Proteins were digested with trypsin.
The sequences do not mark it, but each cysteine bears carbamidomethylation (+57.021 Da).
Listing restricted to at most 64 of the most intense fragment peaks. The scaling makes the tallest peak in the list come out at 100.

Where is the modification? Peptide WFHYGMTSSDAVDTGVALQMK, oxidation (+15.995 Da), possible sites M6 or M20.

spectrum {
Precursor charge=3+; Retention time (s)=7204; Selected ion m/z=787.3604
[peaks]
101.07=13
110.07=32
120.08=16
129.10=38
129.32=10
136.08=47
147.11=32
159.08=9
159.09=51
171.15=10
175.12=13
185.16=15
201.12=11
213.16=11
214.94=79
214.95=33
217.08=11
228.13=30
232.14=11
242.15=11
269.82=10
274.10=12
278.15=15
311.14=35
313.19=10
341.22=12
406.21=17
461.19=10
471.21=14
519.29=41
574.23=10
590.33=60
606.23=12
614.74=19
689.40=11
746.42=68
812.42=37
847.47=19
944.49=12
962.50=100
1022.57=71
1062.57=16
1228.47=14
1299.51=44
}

y5 at 590.33, y7 at 746.42 and y9 at 962.50 can be explained by M6 but not by M20. The peptide is WFHYGM[Oxidation]TSSDAVDTGVALQMK, with the modification on M6.

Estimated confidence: confident
Matched peaks:
  101.07 imm Q
  110.07 imm H
  120.08 imm F
  129.10 y1-H2O
  136.08 imm Y
  147.11 y1
  159.08 int(TG)
  159.09 imm W
  217.08 int(DT)
  228.13 int(GVA)
  242.15 int(LQ)
  274.10 int(SDA)
  278.15 y2
  313.19 int(ALQ)
  341.22 int(GVAL)
  406.21 y3
  461.19 b7-H2O++
  471.21 b3
  519.29 y4
  590.33 y5
  614.74 b10++
  689.40 y6
  746.42 y7
  847.47 y8
  944.49 y9-H2O
  962.50 y9
  1228.47 b10
  1299.51 b11